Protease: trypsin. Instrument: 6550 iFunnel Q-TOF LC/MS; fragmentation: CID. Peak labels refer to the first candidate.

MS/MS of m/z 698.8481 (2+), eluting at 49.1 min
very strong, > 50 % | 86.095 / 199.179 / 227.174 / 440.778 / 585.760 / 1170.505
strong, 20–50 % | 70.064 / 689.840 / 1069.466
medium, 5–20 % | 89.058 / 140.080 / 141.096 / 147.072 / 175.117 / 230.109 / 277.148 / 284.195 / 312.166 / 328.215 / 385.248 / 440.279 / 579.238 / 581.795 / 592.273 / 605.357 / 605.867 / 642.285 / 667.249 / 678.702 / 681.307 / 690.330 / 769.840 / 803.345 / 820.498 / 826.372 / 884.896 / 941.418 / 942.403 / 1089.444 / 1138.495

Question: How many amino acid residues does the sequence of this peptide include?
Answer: A total of 13 residues.

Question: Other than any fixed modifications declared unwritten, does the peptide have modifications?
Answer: Modified: yes (carbamidomethylation on C10).

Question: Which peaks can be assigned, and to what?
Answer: 86.10 immonium L/I, 199.18 a2, 227.17 b2, 385.25 b4, 585.76 y11^2, 592.27 y5, 689.84 precursor-H2O^2, 690.33 precursor-NH3^2, 826.37 y7, 941.42 y8, 1069.47 y10, 1170.51 y11

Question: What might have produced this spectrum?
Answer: IITGADSFGC[Carbamidomethyl]DLK
Confidence: 90%
Next best: nothing close

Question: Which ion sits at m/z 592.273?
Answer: m/z 592.273 = y5; the last 5 residues (GCDLK), charge 1+.

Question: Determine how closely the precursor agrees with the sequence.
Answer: Taking 698.8425 as the calculated m/z, the error equals +8.0 ppm.

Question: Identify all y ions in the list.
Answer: y5, y7, y8, y10 and y11.